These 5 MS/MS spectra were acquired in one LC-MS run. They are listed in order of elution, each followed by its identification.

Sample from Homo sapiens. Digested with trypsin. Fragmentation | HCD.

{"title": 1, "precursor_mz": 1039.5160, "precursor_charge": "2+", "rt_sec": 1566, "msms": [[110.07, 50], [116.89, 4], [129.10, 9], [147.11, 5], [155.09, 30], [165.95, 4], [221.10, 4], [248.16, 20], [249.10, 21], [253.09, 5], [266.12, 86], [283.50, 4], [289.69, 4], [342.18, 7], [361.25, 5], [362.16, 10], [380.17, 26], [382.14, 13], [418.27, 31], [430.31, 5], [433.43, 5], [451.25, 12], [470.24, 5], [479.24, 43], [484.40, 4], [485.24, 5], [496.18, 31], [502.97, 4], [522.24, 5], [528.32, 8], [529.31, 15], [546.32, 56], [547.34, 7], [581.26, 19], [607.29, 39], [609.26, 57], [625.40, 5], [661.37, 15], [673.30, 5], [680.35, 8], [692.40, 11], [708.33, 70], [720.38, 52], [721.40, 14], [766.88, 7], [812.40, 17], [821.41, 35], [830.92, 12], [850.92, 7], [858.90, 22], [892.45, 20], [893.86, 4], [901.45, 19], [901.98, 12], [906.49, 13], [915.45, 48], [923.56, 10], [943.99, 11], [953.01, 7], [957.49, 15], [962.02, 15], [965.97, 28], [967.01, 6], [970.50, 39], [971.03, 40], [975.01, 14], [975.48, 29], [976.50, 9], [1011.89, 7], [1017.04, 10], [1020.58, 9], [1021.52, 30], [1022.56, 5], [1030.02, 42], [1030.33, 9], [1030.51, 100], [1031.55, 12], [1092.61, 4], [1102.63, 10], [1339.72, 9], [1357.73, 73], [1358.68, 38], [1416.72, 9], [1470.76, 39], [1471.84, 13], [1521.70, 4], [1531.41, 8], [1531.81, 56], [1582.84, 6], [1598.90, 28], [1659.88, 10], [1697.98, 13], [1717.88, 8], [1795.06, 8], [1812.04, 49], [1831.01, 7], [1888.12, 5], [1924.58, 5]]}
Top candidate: HQNVQLPREGQEDQGLTK selected as M+1 (prob. 90%)
Modifications: none | Backbone bonds with an ion: 12 of 17 | Protein's organism: Homo sapiens | Measured neutral mass: 2077.017 Da (M+1 peak) | Residues the ladder does not order: P7-E9, G10-D13
Peak annotations:
| m/z | ion |
|---|---|
| 147.11 | y1 |
| 248.16 | y2 |
| 361.25 | y3 |
| 418.27 | y4 |
| 546.32 | y5 |
| 975.48 | y9 |
| 1470.76 | y13 |
| 970.50 | y17++ |
| 266.12 | b2 |
| 380.17 | b3 |
| 479.24 | b4 |
| 607.29 | b5 |
| 720.38 | b6 |
| 858.90 | b15++ |
| 915.45 | b16++ |
| 965.97 | b17++ |
| 129.10 | y1-H2O |
| 528.32 | y5-H2O |
| 249.10 | b2-NH3 |
| 362.16 | b3-H2O |
| 1030.02 | parent-H2O++ |
| 1030.51 | parent-NH3++ |
| 110.07 | immonium H |

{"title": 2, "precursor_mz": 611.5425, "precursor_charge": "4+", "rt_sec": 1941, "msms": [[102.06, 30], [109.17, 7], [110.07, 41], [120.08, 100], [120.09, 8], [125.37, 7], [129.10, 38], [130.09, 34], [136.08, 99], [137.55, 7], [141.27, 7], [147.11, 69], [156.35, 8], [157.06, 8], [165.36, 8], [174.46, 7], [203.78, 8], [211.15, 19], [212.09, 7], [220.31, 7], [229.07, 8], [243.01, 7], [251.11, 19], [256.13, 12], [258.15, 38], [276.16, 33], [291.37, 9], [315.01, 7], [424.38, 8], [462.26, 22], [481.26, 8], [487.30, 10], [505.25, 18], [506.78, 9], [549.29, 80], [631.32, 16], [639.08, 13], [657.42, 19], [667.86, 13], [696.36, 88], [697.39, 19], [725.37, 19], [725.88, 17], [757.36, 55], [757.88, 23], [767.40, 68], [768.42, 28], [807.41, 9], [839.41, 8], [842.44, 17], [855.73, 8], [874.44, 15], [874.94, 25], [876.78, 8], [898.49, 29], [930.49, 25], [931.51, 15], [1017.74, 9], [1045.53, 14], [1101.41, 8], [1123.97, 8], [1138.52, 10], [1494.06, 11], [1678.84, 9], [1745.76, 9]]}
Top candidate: FM[+15.9949]RIYRYQSHDYAFSSVEK (prob. 90%)
Modifications: oxidation on M2 | Mass error: -0.7 ppm | Backbone bonds with an ion: 6 of 18 | Protein's organism: Homo sapiens | Measured neutral mass: 2442.141 Da | Residues the ladder does not order: F1-D11, S15-V17
Peak annotations:
| m/z | ion |
|---|---|
| 147.11 | y1 |
| 276.16 | y2 |
| 549.29 | y5 |
| 696.36 | y6 |
| 767.40 | y7 |
| 757.36 | b11++ |
| 129.10 | y1-H2O |
| 130.09 | y1-NH3 |
| 258.15 | y2-H2O |
| 102.06 | immonium E |
| 110.07 | immonium H |
| 120.08 | immonium F |
| 136.08 | immonium Y |

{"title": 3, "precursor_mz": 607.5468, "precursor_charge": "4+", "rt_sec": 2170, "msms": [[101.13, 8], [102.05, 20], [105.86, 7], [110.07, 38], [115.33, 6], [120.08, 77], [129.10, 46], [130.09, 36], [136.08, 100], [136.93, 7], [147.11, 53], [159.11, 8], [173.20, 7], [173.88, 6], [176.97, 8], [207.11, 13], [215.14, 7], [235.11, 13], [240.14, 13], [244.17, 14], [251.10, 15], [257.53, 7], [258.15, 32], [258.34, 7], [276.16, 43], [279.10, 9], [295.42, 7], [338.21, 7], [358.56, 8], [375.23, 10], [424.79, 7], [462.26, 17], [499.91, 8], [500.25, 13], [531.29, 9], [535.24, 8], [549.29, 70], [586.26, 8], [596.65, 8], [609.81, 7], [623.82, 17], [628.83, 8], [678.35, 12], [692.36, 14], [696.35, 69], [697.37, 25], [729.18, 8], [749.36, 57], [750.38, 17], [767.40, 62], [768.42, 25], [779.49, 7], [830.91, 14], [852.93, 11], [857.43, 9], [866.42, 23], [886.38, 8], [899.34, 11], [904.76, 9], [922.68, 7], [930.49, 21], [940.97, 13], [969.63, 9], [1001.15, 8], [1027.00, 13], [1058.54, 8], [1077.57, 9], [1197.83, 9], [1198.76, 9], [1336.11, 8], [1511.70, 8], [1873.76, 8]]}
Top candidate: FMRIYRYQSHDYAFSSVEK (prob. 90%)
Modifications: none | Mass error: +4.3 ppm | Backbone bonds with an ion: 8 of 18 | Protein's organism: Homo sapiens | Measured neutral mass: 2426.158 Da | Residues the ladder does not order: F1-D11
Peak annotations:
| m/z | ion |
|---|---|
| 147.11 | y1 |
| 276.16 | y2 |
| 375.23 | y3 |
| 462.26 | y4 |
| 549.29 | y5 |
| 696.35 | y6 |
| 767.40 | y7 |
| 749.36 | b11++ |
| 499.91 | b11+++ |
| 866.42 | b13++ |
| 129.10 | y1-H2O |
| 130.09 | y1-NH3 |
| 258.15 | y2-H2O |
| 678.35 | y6-H2O |
| 750.38 | y7-NH3 |
| 531.29 | b4-NH3 |
| 207.11 | int. YA-CO |
| 235.11 | int. YA |
| 251.10 | int. DY-CO |
| 279.10 | int. DY |
| 102.05 | immonium E |
| 110.07 | immonium H |
| 120.08 | immonium F |
| 136.08 | immonium Y |

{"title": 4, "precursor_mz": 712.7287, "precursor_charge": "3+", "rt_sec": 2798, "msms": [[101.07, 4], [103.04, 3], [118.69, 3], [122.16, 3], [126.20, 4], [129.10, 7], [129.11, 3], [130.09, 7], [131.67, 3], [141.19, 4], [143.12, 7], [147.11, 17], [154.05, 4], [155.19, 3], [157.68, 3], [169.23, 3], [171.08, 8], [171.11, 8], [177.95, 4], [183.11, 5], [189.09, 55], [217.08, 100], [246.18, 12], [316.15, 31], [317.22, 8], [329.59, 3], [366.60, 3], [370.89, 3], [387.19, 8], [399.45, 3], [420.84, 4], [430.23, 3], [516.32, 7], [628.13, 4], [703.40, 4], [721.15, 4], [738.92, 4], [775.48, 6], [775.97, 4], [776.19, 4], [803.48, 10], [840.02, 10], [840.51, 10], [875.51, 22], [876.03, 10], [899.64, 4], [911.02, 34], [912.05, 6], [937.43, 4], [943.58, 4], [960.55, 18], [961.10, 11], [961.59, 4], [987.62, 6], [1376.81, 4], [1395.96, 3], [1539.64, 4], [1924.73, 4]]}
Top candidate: SEVAAENHLRLLSTVAQAVK (prob. 90%)
Modifications: none | Mass error: -2.6 ppm | Backbone bonds with an ion: 7 of 19 | Protein's organism: Homo sapiens | Measured neutral mass: 2135.164 Da | Residues the ladder does not order: S1-E2, A5-V15, A16-Q17
Peak annotations:
| m/z | ion |
|---|---|
| 147.11 | y1 |
| 246.18 | y2 |
| 317.22 | y3 |
| 516.32 | y5 |
| 875.51 | y16++ |
| 911.02 | y17++ |
| 960.55 | y18++ |
| 217.08 | b2 |
| 316.15 | b3 |
| 387.19 | b4 |
| 129.10 | y1-H2O |
| 130.09 | y1-NH3 |
| 189.09 | a2 |
| 143.12 | int. VA-CO |
| 171.11 | int. VA |
| 101.07 | immonium Q |

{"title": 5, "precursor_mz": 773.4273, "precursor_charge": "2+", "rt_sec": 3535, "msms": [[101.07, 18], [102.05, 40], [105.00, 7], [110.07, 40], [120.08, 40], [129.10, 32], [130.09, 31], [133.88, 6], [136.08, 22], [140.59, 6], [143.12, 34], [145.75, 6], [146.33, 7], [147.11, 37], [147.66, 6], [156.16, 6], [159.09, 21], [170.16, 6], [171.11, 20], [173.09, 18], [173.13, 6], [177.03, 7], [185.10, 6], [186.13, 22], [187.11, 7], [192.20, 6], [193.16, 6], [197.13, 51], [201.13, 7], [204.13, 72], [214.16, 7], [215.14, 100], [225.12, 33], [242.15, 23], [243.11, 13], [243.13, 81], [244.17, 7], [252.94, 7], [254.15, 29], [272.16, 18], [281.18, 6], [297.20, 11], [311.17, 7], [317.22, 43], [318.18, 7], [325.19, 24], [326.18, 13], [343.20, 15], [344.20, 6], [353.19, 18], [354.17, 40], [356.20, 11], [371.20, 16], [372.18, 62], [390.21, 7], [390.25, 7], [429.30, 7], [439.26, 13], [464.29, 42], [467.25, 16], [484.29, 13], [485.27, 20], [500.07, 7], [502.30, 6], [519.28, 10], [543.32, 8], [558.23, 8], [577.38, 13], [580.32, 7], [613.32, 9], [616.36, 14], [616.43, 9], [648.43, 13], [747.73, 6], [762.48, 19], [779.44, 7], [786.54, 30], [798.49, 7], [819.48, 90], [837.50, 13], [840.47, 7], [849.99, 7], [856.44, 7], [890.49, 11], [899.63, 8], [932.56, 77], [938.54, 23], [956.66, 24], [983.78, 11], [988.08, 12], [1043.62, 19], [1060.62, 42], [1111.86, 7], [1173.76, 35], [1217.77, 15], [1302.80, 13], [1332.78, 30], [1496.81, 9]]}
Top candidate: ELELQIGNALFIGK selected as M+1 (prob. 90%)
Modifications: none | Backbone bonds with an ion: 9 of 13 | Protein's organism: Homo sapiens | Measured neutral mass: 1544.840 Da (M+1 peak) | Residues the ladder does not order: E1-L2, G7-L10
Peak annotations:
| m/z | ion |
|---|---|
| 147.11 | y1 |
| 204.13 | y2 |
| 317.22 | y3 |
| 464.29 | y4 |
| 819.48 | y8 |
| 932.56 | y9 |
| 1060.62 | y10 |
| 243.13 | b2 |
| 372.18 | b3 |
| 613.32 | b5 |
| 129.10 | y1-H2O |
| 130.09 | y1-NH3 |
| 186.13 | y2-H2O |
| 187.11 | y2-NH3 |
| 225.12 | b2-H2O |
| 354.17 | b3-H2O |
| 467.25 | b4-H2O |
| 102.05 | a1 |
| 215.14 | a2 |
| 143.12 | int. IG-CO |
| 171.11 | int. IG |
| 214.16 | int. LQ-CO |
| 242.15 | int. LQ |
| 243.11 | int. GNA |
| 318.18 | int. FIG |
| 356.20 | int. IGNA |
| 101.07 | immonium Q |
| 120.08 | immonium F |